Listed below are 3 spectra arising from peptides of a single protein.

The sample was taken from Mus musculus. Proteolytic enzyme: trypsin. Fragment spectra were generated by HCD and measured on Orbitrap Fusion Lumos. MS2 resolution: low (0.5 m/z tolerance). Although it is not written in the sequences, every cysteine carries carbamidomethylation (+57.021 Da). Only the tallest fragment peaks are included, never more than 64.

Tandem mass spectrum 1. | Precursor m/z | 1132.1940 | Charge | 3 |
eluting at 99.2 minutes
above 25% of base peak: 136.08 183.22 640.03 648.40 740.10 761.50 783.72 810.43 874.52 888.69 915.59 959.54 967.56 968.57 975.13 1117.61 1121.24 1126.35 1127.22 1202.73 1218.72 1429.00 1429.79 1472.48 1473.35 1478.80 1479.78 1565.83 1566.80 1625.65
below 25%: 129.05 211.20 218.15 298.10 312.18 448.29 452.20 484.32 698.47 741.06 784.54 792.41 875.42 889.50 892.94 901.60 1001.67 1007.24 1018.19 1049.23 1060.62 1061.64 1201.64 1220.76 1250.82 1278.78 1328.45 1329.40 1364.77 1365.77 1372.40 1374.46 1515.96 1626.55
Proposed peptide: YSNSSGGSYDEDKNDPISPYTGWLLSITEAK
Certainty: near certain, 99%
Peak annotations: y1-H2O (129.05), Y immonium (136.08), b3^2 (183.22), y2 (218.15), y4 (448.29), b4 (452.20), y6 (648.40), y7 (761.50), y14^2 (783.72), b15^2 (810.43), y8 (874.52), y8+i (875.42), y16^2 (888.69), b17^2 (915.59), b19^2 (1007.24), y29^3 (1049.23), y9 (1060.62), y9+i (1061.64), y10 (1117.61), p-H2O^3 (1126.35), y11-NH3 (1201.64), y11 (1218.72), y23^2 (1328.45), y12-NH3 (1364.77), y12-NH3+i (1365.77), b25^2 (1374.46), y26^2 (1429.00), y27^2 (1472.48), y13 (1478.80), y13+i (1479.78), y28^2 or b28-H2O^2 (1515.96), y14 (1565.83), y14+i (1566.80)

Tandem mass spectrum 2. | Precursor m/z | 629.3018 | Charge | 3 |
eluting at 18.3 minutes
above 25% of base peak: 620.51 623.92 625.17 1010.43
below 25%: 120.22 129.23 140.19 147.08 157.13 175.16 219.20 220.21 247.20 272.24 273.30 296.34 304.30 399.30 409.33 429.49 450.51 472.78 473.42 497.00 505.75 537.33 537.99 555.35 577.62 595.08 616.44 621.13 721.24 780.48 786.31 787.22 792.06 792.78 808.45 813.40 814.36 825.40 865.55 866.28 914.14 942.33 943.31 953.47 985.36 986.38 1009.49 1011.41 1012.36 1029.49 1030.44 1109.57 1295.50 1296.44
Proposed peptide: RQNGIEDESHEYRPR
Certainty: near certain, 99%
Peak annotations: a1 (129.23), y1-H2O (157.13), y1 (175.16), y2 (272.24), y4^2 (296.34), b3 (399.30), y6^2 (429.49), y7^2 (472.78), y8^2 (537.33), y14^3 (577.62), y9^2 (595.08), b7 (813.40), b7+i (814.36), y14^2 (865.55), b8 (942.33), b8+i (943.31), b9 (1029.49), b9+i (1030.44), b11 (1295.50), b11+i (1296.44)

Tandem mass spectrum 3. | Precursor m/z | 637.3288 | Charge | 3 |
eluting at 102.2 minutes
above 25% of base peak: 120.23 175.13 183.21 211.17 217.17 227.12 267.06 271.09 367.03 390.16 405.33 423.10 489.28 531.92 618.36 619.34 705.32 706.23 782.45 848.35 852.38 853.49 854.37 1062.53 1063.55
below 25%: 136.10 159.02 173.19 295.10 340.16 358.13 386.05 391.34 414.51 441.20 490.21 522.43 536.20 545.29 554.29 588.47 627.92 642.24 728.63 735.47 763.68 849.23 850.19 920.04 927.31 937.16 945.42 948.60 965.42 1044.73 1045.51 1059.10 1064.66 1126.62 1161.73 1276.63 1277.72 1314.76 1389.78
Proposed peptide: MYPELTLPLFSEVSQR
Certainty: near certain, 99%
Peak annotations: F immonium (120.23), Y immonium (136.10), y1 (175.13), a2 (267.06), b2 (295.10), y3 (390.16), y3+i (391.34), y4 (489.28), y4+i (490.21), y9^2 (531.92), y10^2 (588.47), y5 (618.36), y6 (705.32), y6+i (706.23), b7 (848.35), b7+i (849.23), y7 (852.38), y7+i (853.49), b8 (945.42), y8 (965.42), y9 (1062.53), y9+i (1063.55), y11 (1276.63), y12 (1389.78)

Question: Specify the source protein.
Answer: Protein furry homolog (Fry, E9Q8I9).